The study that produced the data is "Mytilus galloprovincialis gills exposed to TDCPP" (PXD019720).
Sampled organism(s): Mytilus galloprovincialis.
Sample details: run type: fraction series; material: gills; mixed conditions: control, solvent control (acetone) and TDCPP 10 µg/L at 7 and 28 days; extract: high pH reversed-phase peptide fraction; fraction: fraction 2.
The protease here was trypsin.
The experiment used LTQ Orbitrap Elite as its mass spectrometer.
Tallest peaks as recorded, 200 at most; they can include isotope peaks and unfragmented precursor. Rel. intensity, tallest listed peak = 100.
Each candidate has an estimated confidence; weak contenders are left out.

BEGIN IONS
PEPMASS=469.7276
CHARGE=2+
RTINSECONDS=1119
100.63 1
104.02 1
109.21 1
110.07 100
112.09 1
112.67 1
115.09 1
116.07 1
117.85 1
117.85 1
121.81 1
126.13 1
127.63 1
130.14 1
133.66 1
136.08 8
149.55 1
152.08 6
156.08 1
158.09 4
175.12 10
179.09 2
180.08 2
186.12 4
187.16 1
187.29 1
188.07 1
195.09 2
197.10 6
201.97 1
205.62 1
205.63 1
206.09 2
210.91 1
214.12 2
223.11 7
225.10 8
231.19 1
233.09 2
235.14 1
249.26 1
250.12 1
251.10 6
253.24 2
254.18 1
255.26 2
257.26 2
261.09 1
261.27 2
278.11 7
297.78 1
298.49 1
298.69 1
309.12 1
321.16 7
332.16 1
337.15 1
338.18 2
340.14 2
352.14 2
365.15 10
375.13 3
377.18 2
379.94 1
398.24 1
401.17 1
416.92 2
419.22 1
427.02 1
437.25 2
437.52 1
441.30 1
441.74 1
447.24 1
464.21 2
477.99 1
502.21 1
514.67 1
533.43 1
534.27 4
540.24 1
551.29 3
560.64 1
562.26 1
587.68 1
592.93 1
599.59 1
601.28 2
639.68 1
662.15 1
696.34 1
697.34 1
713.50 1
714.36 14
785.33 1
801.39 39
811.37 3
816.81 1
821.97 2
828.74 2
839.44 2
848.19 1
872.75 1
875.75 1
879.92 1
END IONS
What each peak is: immonium H = 110.07 | y6 = 801.39 | y5 = 714.36 | y1 = 175.12 | internal SYN = 365.15 | b2 = 225.10 | immonium Y = 136.08 | y2-NH3 = 321.16 | internal YN = 278.11 | internal SY-CO = 223.11 | a2 = 197.10 | internal SY = 251.10 | y4-NH3 = 534.27 | internal NV-CO = 186.12 | y1-NH3 = 158.09 | y4 = 551.29 | internal SY-H2O = 233.09 | y3 = 437.25 | y2 = 338.18 | internal NV = 214.12 | internal YNV = 377.18 | internal SYNV = 464.21 | b5 = 601.28 | reporter = 130.14 | b4 = 502.21 | internal YN-CO = 250.12 | immonium R-NH3 = 112.09 | y5-NH3 = 697.34 | reporter = 126.13
Proposed sequence: HSYNVYR
Estimated confidence: 0.99
Mods: none
Theoretical neutral mass: 937.4406 Da
Error: +0.0 ppm
Share of listed intensity explained: 73%
Backbone bonds with an ion: 6 of 6
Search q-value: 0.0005
Precursor neutral mass: 937.441 Da
Residues the ladder does not order: none